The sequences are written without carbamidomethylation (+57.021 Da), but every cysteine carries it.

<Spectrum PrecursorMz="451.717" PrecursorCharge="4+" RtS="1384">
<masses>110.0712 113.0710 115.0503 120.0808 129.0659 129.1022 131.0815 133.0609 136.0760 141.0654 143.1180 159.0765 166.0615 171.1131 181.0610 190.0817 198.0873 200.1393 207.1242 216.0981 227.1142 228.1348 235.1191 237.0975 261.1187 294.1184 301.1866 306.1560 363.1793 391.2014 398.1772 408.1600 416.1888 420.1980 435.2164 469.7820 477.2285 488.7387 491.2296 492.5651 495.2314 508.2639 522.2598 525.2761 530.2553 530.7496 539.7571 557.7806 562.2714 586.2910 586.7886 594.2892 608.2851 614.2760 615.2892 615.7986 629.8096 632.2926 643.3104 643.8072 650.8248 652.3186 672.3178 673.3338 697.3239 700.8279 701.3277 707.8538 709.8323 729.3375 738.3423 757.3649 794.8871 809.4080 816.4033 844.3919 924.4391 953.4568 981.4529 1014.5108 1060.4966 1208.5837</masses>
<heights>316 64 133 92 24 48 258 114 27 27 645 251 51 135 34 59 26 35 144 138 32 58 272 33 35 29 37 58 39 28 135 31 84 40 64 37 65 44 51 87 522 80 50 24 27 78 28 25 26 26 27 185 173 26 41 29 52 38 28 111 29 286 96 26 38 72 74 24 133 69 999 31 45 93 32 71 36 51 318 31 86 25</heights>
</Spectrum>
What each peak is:
110.0712 → H immonium
115.0503 → y2-H2O
120.0808 → F immonium
129.0659 → int AG
131.0815 → a2
133.0609 → y2
141.0654 → b2-H2O
143.1180 → int GI-CO
159.0765 → b2
171.1131 → int GI
190.0817 → y3
198.0873 → b3-H2O
207.1242 → int HP-CO
216.0981 → b3
228.1348 → int GGI
235.1191 → int HP
261.1187 → y4
306.1560 → int PHA
363.1793 → int PHAG
398.1772 → y5
416.1888 → int GDSR
420.1980 → int PHAGG
435.2164 → y13^3
492.5651 → y15^3
495.2314 → y6
530.2553 → y16^3
530.7496 → y11^2
586.7886 → b12^2
632.2926 → y7
643.3104 → y13-H2O^2
643.8072 → y13-NH3^2
652.3186 → y13^2
700.8279 → y14-H2O^2
701.3277 → y14-H2O^2 13C
709.8323 → y14^2
729.3375 → y15-H2O^2
738.3423 → y15^2
794.8871 → y16^2
1060.4966 → y11
Call: TGGIGDSRPPSFHPHAGGG (firm, 99%)
Modifications: none | Source protein: Segment polarity protein dishevelled homolog DVL-3 (DVL3, Q92997) | Specificity: one end was not made by the enzyme

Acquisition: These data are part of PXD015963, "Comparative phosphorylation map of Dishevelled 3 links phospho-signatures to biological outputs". The sample under study is from Homo sapiens. Sample conditions: strain: HEK293T; material: cells, anti-FLAG immunoprecipitate (DVL3 gel band); genotype: FLAG-DVL3 overexpression; treatment: control (empty vector pcDNA3); extract: TiO2 phosphopeptide enrichment. enzyme=trypsin. MS/MS on LTQ Orbitrap Elite, fragmentation by HCD.